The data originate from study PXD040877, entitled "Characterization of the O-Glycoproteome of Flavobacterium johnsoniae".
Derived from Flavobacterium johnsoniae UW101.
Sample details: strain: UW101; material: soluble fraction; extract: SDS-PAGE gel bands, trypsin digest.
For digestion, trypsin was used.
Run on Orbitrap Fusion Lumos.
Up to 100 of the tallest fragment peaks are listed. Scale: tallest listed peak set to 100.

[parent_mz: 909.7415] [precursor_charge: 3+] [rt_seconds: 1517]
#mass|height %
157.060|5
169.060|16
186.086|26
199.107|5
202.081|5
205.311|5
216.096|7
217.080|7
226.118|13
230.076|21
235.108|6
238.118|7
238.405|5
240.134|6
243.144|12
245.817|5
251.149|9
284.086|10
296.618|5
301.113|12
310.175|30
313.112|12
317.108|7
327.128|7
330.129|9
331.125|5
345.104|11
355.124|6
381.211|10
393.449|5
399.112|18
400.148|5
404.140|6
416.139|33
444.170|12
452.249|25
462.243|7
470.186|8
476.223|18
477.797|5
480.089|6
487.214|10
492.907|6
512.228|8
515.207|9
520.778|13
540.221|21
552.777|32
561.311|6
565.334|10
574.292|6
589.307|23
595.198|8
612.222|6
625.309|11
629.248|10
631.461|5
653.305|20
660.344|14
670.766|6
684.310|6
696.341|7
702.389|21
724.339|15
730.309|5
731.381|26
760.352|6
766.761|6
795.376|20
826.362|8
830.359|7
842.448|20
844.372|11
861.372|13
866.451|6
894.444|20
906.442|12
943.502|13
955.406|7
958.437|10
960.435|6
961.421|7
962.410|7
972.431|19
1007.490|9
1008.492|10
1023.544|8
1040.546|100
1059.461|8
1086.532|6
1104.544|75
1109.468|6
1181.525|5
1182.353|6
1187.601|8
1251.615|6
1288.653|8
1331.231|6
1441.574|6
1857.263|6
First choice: ANDDVNKSQSSNDTFPTGM(+15.99)HIAAYK
How sure: confident
Not ruled out: nothing close
Formula: C114H175N33O43S | Monoisotopic mass: 2726.2242 Da | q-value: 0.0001 | Protein's organism: Flavobacterium johnsoniae | Precursor neutral mass: 2726.203 Da
What each peak is:
169.060 b2-17
186.086 b2
284.086 b3-17
301.113 b3
310.175 y2
313.112 int NDT-18
317.108 int SND
330.129 int DDV
331.125 int NDT
345.104 int NDD
381.211 y3
399.112 b4-17
404.140 int SSND
416.139 b4
444.170 int NDDV
452.249 y4
487.214 a5
515.207 b5
520.778 y10-64^2+
540.221 int PTGM(+15.99)H
552.777 y10^2+
565.334 y5
612.222 b6-17
629.248 b6
653.305 int PTGM(+15.99)HI
702.389 y6
826.362 b8-18
842.448 y8-64
844.372 b8
906.442 y8
955.406 b9-17
972.431 b9
1007.490 y9
1008.492 y9 13C
1040.546 y10-64
1059.461 b10
1086.532 y10-18
1104.544 y10
1251.615 y11
1288.653 y12-64